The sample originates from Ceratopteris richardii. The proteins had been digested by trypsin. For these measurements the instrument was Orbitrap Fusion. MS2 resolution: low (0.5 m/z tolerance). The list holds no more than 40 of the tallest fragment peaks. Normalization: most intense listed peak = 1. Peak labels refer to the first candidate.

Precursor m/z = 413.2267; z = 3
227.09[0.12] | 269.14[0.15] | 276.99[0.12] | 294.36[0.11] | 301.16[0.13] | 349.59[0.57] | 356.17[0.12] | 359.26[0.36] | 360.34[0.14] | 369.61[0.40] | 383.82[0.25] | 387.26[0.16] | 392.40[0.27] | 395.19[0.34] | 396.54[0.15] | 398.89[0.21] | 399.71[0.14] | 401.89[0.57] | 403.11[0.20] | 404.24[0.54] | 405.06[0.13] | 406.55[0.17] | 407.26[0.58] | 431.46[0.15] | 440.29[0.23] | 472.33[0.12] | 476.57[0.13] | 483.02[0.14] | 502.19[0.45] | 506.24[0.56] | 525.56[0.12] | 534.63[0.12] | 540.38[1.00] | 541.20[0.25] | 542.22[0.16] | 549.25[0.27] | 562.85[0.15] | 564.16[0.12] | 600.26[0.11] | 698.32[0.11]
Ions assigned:
- y_5²⁺, 294.36
- y_3, 359.26
- b_8²⁺, 383.82
- parent-H2O³⁺, 407.26
- b_9²⁺, 440.29
- y_4, 472.33
- y_10²⁺, 540.38
Proposed peptide: GTNGHALDILAR
Confidence: 80%